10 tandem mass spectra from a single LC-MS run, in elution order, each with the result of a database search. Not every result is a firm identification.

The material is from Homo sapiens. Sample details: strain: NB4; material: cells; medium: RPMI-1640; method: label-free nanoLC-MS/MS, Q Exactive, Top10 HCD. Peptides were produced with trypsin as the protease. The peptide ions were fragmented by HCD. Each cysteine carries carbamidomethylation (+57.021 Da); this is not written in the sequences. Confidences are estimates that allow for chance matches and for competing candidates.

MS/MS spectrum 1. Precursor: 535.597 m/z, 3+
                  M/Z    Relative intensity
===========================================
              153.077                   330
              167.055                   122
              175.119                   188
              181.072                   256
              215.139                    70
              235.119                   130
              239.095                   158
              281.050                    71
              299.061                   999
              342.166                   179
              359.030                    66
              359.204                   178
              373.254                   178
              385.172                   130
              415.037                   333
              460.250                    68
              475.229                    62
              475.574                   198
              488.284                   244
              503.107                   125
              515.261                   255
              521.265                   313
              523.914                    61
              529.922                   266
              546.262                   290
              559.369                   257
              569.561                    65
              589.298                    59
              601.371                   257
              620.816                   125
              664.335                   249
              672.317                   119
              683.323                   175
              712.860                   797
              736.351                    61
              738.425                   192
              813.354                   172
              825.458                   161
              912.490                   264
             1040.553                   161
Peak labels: 175.119 (y(1) +R), 373.254 (y(3) +VV), 488.284 (y(4) +D), 601.371 (y(5) +I), 738.425 (y(6) +H), 825.458 (y(7) +S), 912.490 (y(8) +S), 1040.553 (y(9) +Q), 620.816 (y(11)²⁺ +AE), 664.335 (y(12)²⁺ +S), 712.860 (y(13)²⁺ +P), 475.574 (y(13)³⁺), 181.072 (b(1) +(+43.01)-H), 153.077 (a(1)), 529.922 (parent-NH3³⁺), 385.172 (internal PSAE)
Ranking:
1. (+43.01)-HPSAEQSSHIDVVR [firm, 99%]
Mods: carbamylation on the N-terminus
Chemical formula: C66H105N23O24
Theoretical neutral mass: 1603.7703 Da
Intensity explained: 48%
Cleavages seen: 11 of 13
Order taken from the database: A4-E5

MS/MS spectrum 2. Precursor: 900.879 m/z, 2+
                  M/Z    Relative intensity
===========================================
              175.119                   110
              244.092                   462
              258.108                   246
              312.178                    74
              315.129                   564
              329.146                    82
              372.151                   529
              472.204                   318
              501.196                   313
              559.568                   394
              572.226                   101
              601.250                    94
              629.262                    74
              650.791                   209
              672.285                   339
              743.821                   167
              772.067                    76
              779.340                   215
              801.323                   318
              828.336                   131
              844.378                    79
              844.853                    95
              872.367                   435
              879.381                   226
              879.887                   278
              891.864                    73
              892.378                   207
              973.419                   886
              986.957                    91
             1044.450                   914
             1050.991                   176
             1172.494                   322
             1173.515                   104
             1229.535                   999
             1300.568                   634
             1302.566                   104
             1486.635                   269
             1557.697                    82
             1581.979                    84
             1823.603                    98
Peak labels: 175.119 (y(1) +R), 312.178 (y(2) +H), 472.204 (y(3) +C), 601.250 (y(4) +E), 672.285 (y(5) +A), 801.323 (y(6) +E), 872.367 (y(7) +A), 973.419 (y(8) +T), 1044.450 (y(9) +A), 1172.494 (y(10) +Q), 1229.535 (y(11) +G), 1300.568 (y(12) +A), 650.791 (y(12)²⁺), 1486.635 (y(14) +GE), 743.821 (y(14)²⁺), 1557.697 (y(15) +A), 779.340 (y(15)²⁺), 244.092 (b(2) +(+43.01)-AE), 315.129 (b(3) +A), 372.151 (b(4) +G), 501.196 (b(5) +E), 572.226 (b(6) +A), 629.262 (b(7) +G), 828.336 (b(9) +QA), 891.864 (parent-H2O²⁺), 892.378 (parent-NH3²⁺), 258.108 (internal EAG), 329.146 (internal AGEA)
Ranking:
1. (+43.01)-AEAGEAGQATAEAECHR [firm, 99%]
Mods: carbamylation on the N-terminus
Chemical formula: C69H109N25O30S
Theoretical neutral mass: 1799.7493 Da
Intensity explained: 84%
Cleavages seen: 15 of 16
Order taken from the database: A1-E2

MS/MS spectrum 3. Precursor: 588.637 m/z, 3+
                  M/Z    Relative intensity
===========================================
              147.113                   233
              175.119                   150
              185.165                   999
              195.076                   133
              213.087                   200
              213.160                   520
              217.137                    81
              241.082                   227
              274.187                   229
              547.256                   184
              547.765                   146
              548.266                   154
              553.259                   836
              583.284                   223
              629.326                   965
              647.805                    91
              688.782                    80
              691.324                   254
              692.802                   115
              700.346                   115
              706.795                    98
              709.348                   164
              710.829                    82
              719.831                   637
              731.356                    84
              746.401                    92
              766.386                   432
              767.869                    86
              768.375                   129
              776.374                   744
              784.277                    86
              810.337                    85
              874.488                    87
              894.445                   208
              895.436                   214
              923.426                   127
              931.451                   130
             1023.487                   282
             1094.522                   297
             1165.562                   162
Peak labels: 175.119 (y(1) +R), 274.187 (y(2) +V), 629.326 (y(5) +PEE), 766.386 (y(6) +H), 894.445 (y(7) +Q), 1023.487 (y(8) +Q(+0.98)), 1094.522 (y(9) +A), 547.765 (y(9)²⁺), 1165.562 (y(10) +A), 583.284 (y(10)²⁺), 647.805 (y(11)²⁺ +E), 691.324 (y(12)²⁺ +S), 719.831 (y(13)²⁺ +G), 776.374 (y(14)²⁺ +L), 213.160 (b(2) +VI), 710.829 (y(13)-H2O²⁺), 185.165 (a(2)), 548.266 (y(9)²⁺ isotope)
Ranking:
1. VILGSEAAQ(+0.98)QHPEEVR [fair, 75%]
2. VILGSEAAQQ(+0.98)HPEEVR [speculative, 20%]

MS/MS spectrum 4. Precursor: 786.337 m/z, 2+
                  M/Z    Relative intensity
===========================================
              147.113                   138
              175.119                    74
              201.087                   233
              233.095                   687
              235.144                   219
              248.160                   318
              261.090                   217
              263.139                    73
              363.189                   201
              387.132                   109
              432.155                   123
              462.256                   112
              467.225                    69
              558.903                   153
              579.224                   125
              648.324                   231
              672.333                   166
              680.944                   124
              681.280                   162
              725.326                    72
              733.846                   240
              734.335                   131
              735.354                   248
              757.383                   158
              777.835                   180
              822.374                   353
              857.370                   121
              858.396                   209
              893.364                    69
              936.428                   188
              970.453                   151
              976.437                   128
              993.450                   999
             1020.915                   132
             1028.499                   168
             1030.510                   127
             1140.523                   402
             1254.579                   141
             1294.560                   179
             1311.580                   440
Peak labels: 147.113 (y(1) +K), 248.160 (y(2) +T), 363.189 (y(3) +D), 462.256 (y(4) +V), 648.324 (y(6) +GE), 735.354 (y(7) +S), 936.428 (y(9) +NS), 993.450 (y(10) +G), 1140.523 (y(11) +F), 432.155 (b(4)), 579.224 (b(5) +F), 1294.560 (y(13)-H2O)
Ranking:
1. CVGN(+0.98)FGNSSGEVDTK [firm, 98%]
Mods: deamidation on N4
Chemical formula: C63H98N18O27S
Theoretical neutral mass: 1570.6570 Da
Intensity explained: 39%
Cleavages seen: 9 of 14
Order taken from the database: C1-N4, N7-S8, G10-E11

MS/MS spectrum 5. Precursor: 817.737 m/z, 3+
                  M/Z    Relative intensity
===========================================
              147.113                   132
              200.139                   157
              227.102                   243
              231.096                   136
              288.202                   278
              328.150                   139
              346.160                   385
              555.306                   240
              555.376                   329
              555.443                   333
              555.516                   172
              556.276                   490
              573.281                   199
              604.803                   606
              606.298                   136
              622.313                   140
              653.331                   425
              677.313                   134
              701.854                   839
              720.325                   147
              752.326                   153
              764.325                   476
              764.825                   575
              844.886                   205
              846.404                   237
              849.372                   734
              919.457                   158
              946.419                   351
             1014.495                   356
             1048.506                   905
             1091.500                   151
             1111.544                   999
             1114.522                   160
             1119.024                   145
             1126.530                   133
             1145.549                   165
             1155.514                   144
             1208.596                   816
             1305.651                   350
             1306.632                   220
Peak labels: 147.113 (y(1) +K), 846.404 (y(7)), 1014.495 (y(9) +PA), 1111.544 (y(10) +P), 556.276 (y(10)²⁺), 1208.596 (y(11) +P), 604.803 (y(11)²⁺), 1305.651 (y(12) +P), 653.331 (y(12)²⁺), 701.854 (y(13)²⁺ +P), 200.139 (b(2) +AK), 919.457 (b(10)), 1048.506 (b(11) +E), 1145.549 (b(12) +P), 573.281 (b(12)²⁺), 227.102 (internal EP)
Ranking:
1. AKPPPGGGEQEPPPPPAPQDVEMK as its M+1 isotope [good, 90%]
Mods: none
Chemical formula: C108H168N28O35S
Theoretical neutral mass: 2449.1948 Da
Intensity explained: 54%
Cleavages seen: 9 of 23
Order taken from the database: A1-K2, P3-Q10, P16-A17, P18-M23

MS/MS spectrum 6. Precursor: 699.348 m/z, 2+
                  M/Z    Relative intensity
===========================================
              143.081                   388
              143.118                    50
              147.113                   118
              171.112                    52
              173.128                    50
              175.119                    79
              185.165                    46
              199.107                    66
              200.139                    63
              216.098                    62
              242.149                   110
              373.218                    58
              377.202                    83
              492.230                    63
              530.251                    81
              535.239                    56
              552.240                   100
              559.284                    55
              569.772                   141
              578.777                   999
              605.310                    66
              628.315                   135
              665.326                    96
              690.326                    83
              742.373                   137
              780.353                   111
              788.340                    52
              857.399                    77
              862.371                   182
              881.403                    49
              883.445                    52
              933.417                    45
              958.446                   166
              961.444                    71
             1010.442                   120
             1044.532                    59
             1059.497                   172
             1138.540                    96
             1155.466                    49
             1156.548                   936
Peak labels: 147.113 (y(1) +K), 377.202 (y(3) +TE), 492.230 (y(4) +D), 605.310 (y(5) +I), 742.373 (y(6) +H), 857.399 (y(7) +D), 958.446 (y(8) +T), 1059.497 (y(9) +T), 530.251 (y(9)²⁺), 1156.548 (y(10) +P), 578.777 (y(10)²⁺), 628.315 (y(11)²⁺ +V), 143.081 (b(1) +(+43.01)-V), 242.149 (b(2) +V), 1138.540 (y(10)-H2O), 569.772 (y(10)-H2O²⁺), 171.112 (internal PT-CO), 199.107 (internal PT), 552.240 (internal PTTDH), 665.326 (internal PTTDHI)
Ranking:
1. (+43.01)-VVPTTDHIDTEK [firm, 99%]
Mods: carbamylation on the N-terminus
Chemical formula: C59H96N16O23
Theoretical neutral mass: 1396.6834 Da
Intensity explained: 75%
Cleavages seen: 10 of 11
Order taken from the database: T10-E11

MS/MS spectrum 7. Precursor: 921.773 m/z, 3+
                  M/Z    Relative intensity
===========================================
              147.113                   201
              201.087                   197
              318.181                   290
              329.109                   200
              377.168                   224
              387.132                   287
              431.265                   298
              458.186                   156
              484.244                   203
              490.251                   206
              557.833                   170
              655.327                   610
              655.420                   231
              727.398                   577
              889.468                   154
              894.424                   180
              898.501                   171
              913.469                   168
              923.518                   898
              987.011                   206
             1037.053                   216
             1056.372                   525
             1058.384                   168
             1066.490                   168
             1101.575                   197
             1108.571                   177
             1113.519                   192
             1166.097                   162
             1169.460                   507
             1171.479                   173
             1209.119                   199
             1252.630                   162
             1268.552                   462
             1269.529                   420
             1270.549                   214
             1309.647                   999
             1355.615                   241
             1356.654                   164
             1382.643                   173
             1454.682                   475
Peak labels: 147.113 (y(1) +K), 727.398 (y(6)), 923.518 (y(8) +PV), 1309.647 (y(11) +PCE), 655.327 (y(11)²⁺), 987.011 (y(17)²⁺), 1209.119 (y(21)²⁺), 1252.630 (y(22)²⁺ +S), 1355.615 (b(12)), 1454.682 (b(13) +V), 329.109 (b(3)-H2O), 387.132 (internal PCE), 484.244 (internal PEEK)
Ranking:
1. (+43.01)-DTSSEEVNLSHIVPCEPVPEEKPK [good, 90%]
Mods: carbamylation on the N-terminus
Chemical formula: C117H187N31O44S
Theoretical neutral mass: 2762.3069 Da
Intensity explained: 45%
Cleavages seen: 8 of 23
Order taken from the database: D1-T2, S4-V7, N8-I12, P14-E16, P17-V18, P19-P23

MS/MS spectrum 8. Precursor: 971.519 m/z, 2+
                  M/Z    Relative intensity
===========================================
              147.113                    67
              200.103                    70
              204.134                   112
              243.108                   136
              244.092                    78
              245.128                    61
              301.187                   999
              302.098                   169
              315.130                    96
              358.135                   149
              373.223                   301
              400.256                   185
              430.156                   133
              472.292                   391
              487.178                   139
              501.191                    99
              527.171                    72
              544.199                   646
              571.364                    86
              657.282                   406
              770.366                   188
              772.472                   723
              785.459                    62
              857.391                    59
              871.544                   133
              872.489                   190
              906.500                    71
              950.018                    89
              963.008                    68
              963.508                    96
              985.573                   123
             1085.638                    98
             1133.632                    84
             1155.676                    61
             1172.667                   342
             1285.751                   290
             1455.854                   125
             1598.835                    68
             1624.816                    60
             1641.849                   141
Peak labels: 147.113 (y(1) +K), 204.134 (y(2) +G), 301.187 (y(3) +P), 400.256 (y(4) +V), 772.472 (y(7) +PFK), 871.544 (y(8) +V), 1085.638 (y(10) +DV), 1172.667 (y(11) +S), 1285.751 (y(12) +L), 1455.854 (y(14) +GL), 243.108 (b(2) +(+43.01)-AQ), 358.135 (b(3) +D), 487.178 (b(4) +E), 544.199 (b(5) +G), 657.282 (b(6) +L), 770.366 (b(7) +L), 1641.849 (b(15)), 527.171 (b(5)-NH3), 1624.816 (b(15)-NH3), 963.008 (parent-NH3²⁺), 244.092 (internal QD), 245.128 (internal PF), 302.098 (internal DEG), 373.223 (internal PFK), 430.156 (internal QDEG), 472.292 (internal VPFK), 963.508 (parent-NH3²⁺ isotope)
Ranking:
1. (+43.01)-AQDEGLLSDVVPFKVPGK [firm, 99%]
Mods: carbamylation on the N-terminus
Chemical formula: C87H140N22O28
Theoretical neutral mass: 1941.0207 Da
Intensity explained: 84%
Cleavages seen: 13 of 17
Order taken from the database: A1-Q2, D9-V10, P12-K14

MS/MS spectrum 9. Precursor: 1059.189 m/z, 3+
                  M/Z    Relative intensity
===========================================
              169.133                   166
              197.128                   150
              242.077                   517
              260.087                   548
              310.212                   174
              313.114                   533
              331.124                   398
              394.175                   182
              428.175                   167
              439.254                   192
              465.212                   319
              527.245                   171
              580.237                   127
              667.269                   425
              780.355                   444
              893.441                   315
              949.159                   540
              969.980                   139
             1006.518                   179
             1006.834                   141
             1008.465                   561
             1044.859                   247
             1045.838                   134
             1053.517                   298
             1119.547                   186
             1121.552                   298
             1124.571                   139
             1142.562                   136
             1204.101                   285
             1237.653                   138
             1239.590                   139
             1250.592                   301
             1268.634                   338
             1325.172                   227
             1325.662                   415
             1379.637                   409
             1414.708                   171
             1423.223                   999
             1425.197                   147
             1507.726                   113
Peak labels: 394.175 (y(3) +CSK), 465.212 (y(4) +A), 580.237 (y(5) +D), 667.269 (y(6) +S), 780.355 (y(7) +L), 893.441 (y(8) +I), 1008.465 (y(9) +D), 1121.552 (y(10) +I), 1250.592 (y(11) +E), 1379.637 (y(12) +E), 1507.726 (y(13) +K), 1204.101 (y(21)²⁺), 1268.634 (y(22)²⁺ +E), 1325.172 (y(23)²⁺ +L), 1423.223 (y(25)²⁺ +PV), 1006.518 (y(27)³⁺ +TA), 260.087 (b(2) +(+43.01)-DT), 331.124 (b(3) +A), 428.175 (b(4) +P), 527.245 (b(5) +V), 1325.662 (b(12)), 1414.708 (y(25)-NH3²⁺), 242.077 (b(2)-H2O), 313.114 (b(3)-H2O), 1053.517 (parent-NH3³⁺), 169.133 (internal PV-CO), 197.128 (internal PV), 310.212 (internal PVL), 439.254 (internal PVLE)
Ranking:
1. (+43.01)-DTAPVLEGLKEEEITKEEIDILSDACSK [firm, 99%]
Mods: carbamylation on the N-terminus
Chemical formula: C134H223N33O53S
Theoretical neutral mass: 3174.5490 Da
Intensity explained: 82%
Cleavages seen: 19 of 27
Order taken from the database: G8-E12, E13-T15, C26-K28

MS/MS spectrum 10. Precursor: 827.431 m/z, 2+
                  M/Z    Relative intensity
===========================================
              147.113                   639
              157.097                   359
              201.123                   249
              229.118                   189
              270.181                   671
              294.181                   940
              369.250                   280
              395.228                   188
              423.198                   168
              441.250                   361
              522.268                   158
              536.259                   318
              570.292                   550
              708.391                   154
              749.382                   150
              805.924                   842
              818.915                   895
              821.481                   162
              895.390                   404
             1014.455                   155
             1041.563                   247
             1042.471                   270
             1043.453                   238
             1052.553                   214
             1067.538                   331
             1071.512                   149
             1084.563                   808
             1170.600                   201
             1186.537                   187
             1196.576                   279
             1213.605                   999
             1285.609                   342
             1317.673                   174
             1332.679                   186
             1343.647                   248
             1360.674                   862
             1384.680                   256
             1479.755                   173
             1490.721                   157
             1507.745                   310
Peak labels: 147.113 (y(1) +K), 294.181 (y(2) +F), 441.250 (y(3) +F), 570.292 (y(4) +E), 1071.512 (y(8)), 536.259 (y(8)²⁺), 1186.537 (y(9) +D), 1285.609 (y(10) +V), 1384.680 (y(11) +V), 749.382 (y(12)²⁺ +L), 157.097 (b(1) +(+43.01)-L), 270.181 (b(2) +L), 369.250 (b(3) +V), 1084.563 (b(9)), 1213.605 (b(10) +E), 1360.674 (b(11) +F), 1507.745 (b(12) +F), 1479.755 (y(12)-H2O), 1067.538 (b(9)-NH3), 1196.576 (b(10)-NH3), 1343.647 (b(11)-NH3), 1490.721 (b(12)-NH3), 1332.679 (a(11)), 818.915 (parent-NH3²⁺)
Ranking:
1. (+43.01)-LLVVDRETDEFFK [firm, 99%]
Mods: carbamylation on the N-terminus
Chemical formula: C75H116N18O24
Theoretical neutral mass: 1652.8410 Da
Intensity explained: 72%
Cleavages seen: 9 of 12
Order taken from the database: R6-D9